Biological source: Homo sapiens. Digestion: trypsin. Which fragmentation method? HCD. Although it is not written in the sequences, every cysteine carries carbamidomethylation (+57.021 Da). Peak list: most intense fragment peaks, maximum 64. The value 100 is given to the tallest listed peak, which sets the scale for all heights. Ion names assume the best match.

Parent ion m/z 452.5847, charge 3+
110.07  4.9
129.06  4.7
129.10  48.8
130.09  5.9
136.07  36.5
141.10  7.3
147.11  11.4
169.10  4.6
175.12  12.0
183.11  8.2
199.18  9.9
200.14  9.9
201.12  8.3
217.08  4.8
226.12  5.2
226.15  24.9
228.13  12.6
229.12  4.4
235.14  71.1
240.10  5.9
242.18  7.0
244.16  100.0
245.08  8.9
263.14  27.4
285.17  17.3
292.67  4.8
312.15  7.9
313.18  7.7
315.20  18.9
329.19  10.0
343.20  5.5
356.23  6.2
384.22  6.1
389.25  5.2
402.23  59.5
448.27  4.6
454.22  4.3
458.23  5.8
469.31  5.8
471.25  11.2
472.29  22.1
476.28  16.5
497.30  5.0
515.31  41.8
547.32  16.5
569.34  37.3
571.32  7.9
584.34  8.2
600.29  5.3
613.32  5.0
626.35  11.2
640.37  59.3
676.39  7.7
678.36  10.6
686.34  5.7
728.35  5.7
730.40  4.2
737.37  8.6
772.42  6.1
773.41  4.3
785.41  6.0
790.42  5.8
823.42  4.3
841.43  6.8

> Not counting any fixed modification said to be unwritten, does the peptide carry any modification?
Modifications to report: none.

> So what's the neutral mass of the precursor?
1354.732 Da; that is (m/z − 1.00728) times 3.

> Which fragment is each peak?
y1 +K = 147.11, y2 +P = 244.16, y3 +A = 315.20, y4 +S = 402.23, y5 +L = 515.31, y7 +EQ = 772.42, b2 +LK = 242.18, b3 +N = 356.23, b4 +L = 469.31, b5 +D = 584.34, b5++ = 292.67, b7 +EQ = 841.43, y1-H2O = 129.10, y1-NH3 = 130.09, y4-H2O = 384.22, y5-H2O = 497.30, y6-NH3 = 626.35, y6-H2O++ = 313.18, y11-NH3++ = 613.32, b4-H2O++ = 226.15, b7-H2O = 823.42, internal KNLD = 471.25

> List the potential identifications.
{"LKNLDEQLSAPK": "99%"}